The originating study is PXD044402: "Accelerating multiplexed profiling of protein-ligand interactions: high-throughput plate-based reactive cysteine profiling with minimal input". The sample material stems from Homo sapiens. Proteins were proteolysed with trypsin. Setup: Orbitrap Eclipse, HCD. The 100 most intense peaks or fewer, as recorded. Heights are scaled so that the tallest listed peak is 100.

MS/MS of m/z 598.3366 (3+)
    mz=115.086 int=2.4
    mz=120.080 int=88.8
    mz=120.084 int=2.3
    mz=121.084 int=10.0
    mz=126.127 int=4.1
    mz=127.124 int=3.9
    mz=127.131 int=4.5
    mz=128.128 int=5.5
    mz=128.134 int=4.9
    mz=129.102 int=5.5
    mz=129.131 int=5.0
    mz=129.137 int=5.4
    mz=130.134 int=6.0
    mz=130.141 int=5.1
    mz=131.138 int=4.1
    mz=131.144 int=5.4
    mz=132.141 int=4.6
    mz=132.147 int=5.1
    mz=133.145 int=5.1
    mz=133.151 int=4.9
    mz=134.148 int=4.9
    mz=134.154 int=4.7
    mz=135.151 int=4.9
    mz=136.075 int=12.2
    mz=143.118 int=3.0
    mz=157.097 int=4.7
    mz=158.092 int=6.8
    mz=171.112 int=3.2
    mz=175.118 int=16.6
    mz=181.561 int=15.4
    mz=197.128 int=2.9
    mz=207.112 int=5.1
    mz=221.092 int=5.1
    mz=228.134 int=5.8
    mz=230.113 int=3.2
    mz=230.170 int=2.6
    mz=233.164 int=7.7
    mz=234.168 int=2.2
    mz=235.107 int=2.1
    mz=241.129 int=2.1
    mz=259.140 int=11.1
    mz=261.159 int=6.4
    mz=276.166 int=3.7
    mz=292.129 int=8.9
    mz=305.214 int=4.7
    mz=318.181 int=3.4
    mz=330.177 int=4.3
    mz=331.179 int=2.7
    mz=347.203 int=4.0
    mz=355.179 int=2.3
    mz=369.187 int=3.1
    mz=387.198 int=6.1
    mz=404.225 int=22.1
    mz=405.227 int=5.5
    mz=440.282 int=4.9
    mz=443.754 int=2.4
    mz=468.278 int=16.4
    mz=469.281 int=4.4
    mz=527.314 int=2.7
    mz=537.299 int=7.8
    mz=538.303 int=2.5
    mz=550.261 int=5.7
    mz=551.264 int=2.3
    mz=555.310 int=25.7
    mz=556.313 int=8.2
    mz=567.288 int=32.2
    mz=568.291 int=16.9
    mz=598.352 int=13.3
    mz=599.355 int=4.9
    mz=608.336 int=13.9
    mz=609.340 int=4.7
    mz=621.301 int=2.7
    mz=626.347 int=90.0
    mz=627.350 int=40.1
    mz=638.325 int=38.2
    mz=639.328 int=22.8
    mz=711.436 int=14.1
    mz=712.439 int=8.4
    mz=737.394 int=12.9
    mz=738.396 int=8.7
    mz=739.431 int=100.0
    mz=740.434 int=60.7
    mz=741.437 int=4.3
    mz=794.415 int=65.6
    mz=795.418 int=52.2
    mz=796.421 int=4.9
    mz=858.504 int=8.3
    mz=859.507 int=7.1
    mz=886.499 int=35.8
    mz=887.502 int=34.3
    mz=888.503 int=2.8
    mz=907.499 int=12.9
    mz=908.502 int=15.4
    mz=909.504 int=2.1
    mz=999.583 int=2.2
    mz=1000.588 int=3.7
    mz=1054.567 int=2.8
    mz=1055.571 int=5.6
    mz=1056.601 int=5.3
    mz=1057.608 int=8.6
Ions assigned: F immonium at 120.080, F immonium M+1 at 121.084, reporter ion at 126.127, reporter ion at 127.124, reporter ion at 127.131, reporter ion at 128.128, reporter ion at 128.134, int. GV-CO at 129.102, reporter ion at 129.131, reporter ion at 129.137, reporter ion at 130.134, reporter ion at 130.141, reporter ion at 131.138, reporter ion at 131.144, reporter ion at 132.141, reporter ion at 132.147, reporter ion at 133.145, reporter ion at 133.151, reporter ion at 134.148, reporter ion at 134.154, reporter ion at 135.151, Y immonium at 136.075, int. LG-CO at 143.118, int. GV at 157.097, y1-NH3+ at 158.092, int. LG at 171.112, y1+ at 175.118, int. AY-CO at 207.112, int. YG at 221.092, int. GVA at 228.134, int. GAT at 230.113, int. LF-CO at 233.164, int. LF-CO M+1 at 234.168, int. AY at 235.107, y2-NH3+ at 259.140, int. LF at 261.159, y2+ at 276.166, int. AYG at 292.129, intact tag at 305.214, int. FLG at 318.181, y3-NH3+ at 330.177, y3+ at 347.203, y4-NH3+ at 387.198, y4+ at 404.225, y4+ M+1 at 405.227, a1+ at 440.282, b1+ at 468.278, b1+ M+1 at 469.281, a2+ at 527.314, b2-H2O+ at 537.299, b2-H2O+ M+1 at 538.303, y5-NH3+ at 550.261, y5-NH3+ M+1 at 551.264, b2+ at 555.310, b2+ M+1 at 556.313, y5+ at 567.288, y5+ M+1 at 568.291, b3-H2O+ at 608.336, b3-H2O+ M+1 at 609.340, y6-NH3+ at 621.301, b3+ at 626.347, b3+ M+1 at 627.350, y6+ at 638.325, y6+ M+1 at 639.328, a4+ at 711.436, a4+ M+1 at 712.439, y7+ at 737.394, y7+ M+1 at 738.396, b4+ at 739.431, b4+ M+1 at 740.434, b4+ M+2 at 741.437, y8+ at 794.415, y8+ M+1 at 795.418, y8+ M+2 at 796.421, a5+ at 858.504, a5+ M+1 at 859.507, b5+ at 886.499, b5+ M+1 at 887.502, b5+ M+2 at 888.503, y9+ at 907.499, b6+ at 999.583, y10+ at 1054.567, b7+ at 1056.601
Interpretation: (tmtpro)-YSALFLGVAYGATR, confident
Mods: a TMTpro tag on the N-terminus
Formula: C78[13C]7H130N18[15N]2O22
Precursor mass error: +2.0 ppm
Backbone bonds with an ion: 13 of 13
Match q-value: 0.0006
Source protein: ATP synthase F(0) complex subunit e, mitochondrial (ATP5ME, P56385)
Protein's organism: Homo sapiens
Neutral mass: 1791.988 Da